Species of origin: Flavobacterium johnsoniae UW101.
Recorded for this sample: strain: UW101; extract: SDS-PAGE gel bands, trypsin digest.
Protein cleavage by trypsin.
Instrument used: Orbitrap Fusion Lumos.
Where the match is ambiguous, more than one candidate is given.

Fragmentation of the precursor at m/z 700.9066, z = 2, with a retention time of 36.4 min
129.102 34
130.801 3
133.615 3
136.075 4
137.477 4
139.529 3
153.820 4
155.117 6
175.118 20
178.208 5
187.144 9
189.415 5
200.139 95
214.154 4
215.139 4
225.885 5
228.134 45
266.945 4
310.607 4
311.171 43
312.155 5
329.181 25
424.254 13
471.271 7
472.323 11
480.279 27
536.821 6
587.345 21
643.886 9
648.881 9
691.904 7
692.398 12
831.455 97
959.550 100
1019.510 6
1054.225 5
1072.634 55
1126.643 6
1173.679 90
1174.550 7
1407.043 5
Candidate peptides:
#1 NITLKETEALLR (very strong)
Modifications: none
Elemental formula: C61H109N17O20
Matched intensity: 85%
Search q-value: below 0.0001
Protein: Replication-associated recombination protein A (Fjoh_0410, A5FMX8)
Organism: Flavobacterium johnsoniae
Neutral mass: 1399.799 Da
Annotation: 175.12 y1, 187.14 int(IT-CO), 200.14 a2, 215.14 int(IT), 228.13 b2, 311.17 b3-H2O, 312.16 b3-NH3, 329.18 b3, 424.25 b4-H2O, 471.27 y8-H2O(2+), 472.32 y4, 480.28 y8(2+), 536.82 y9(2+), 587.35 y10(2+), 643.89 y11(2+), 691.90 p-H2O(2+), 692.40 p-NH3(2+), 831.46 y7, 959.55 y8, 1072.63 y9, 1173.68 y10